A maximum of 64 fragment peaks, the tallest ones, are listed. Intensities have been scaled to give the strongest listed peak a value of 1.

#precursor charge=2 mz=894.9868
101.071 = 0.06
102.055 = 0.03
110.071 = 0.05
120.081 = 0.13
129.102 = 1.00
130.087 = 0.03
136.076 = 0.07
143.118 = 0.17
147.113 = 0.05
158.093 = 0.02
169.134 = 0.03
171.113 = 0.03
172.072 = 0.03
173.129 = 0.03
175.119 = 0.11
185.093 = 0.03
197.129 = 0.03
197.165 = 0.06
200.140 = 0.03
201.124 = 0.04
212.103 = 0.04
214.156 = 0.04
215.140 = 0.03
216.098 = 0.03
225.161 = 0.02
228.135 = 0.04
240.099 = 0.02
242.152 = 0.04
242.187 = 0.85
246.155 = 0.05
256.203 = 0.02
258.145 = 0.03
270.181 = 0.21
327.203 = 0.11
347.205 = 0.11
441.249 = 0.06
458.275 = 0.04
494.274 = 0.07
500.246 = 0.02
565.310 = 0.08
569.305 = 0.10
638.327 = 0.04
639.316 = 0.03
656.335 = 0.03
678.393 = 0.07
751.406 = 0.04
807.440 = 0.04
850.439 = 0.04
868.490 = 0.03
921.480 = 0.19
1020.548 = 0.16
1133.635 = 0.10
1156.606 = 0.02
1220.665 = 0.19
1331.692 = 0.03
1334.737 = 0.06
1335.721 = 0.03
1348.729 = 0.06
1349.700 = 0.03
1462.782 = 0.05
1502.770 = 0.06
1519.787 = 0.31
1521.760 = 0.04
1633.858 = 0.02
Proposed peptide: [+57.0215]-VIGNQSLVNELAFTAR
Probability correct: 0.65
Measured neutral mass: 1787.959 Da
Explained peaks:
Q immonium 101.071
E immonium 102.055
F immonium 120.081
a1 129.102
internal IG-CO 143.118
y1-NH3 158.093
internal IG 171.113
internal GN 172.072
internal SL-CO 173.129
y1 175.119
internal SL 201.124
internal QS 216.098
a2 242.187
y2 246.155
b2 270.181
b3 327.203
y3 347.205
b4 441.249
y4 494.274
y5 565.310
b5 569.305
b6-H2O 638.327
b6-NH3 639.316
b6 656.335
y6 678.393
b7-H2O 751.406
y7 807.440
b8 868.490
y8 921.480
y9 1020.548
y10 1133.635
y11 1220.665
y12-NH3 1331.692
y12 1348.729
y14-NH3 1502.770
y14 1519.787

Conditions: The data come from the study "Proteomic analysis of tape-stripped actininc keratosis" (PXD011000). The specimen is from Homo sapiens. Digestion was done with trypsin. Instrument: Q Exactive, HCD.